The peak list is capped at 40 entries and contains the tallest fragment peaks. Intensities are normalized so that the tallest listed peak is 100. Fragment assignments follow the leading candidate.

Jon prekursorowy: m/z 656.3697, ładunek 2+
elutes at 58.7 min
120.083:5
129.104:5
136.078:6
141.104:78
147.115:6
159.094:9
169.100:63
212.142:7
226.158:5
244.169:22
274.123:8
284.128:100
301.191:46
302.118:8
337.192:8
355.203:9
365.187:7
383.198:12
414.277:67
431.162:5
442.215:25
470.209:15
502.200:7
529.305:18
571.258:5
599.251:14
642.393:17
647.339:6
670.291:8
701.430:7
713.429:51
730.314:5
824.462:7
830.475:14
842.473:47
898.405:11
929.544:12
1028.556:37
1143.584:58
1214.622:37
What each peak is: 147.12 (y1 +K), 701.43 (y6), 830.48 (y7 +E), 929.54 (y8 +V), 284.13 (b3 +[Glu->pyro-Glu]-EAT), 383.20 (b4 +V), 129.10 (y1-H2O), 365.19 (b4-H2O), 355.20 (a4)
Sequence: [Glu->pyro-Glu]-EATVVELNDLVK 30%

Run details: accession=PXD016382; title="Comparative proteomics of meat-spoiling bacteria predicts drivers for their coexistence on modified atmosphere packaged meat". Experimental condition: material: bacterial cells; medium: meat simulation medium; time: exponential growth phase. Protein cleavage by trypsin. The spectra come from Q Exactive HF-X, and fragmentation was by HCD.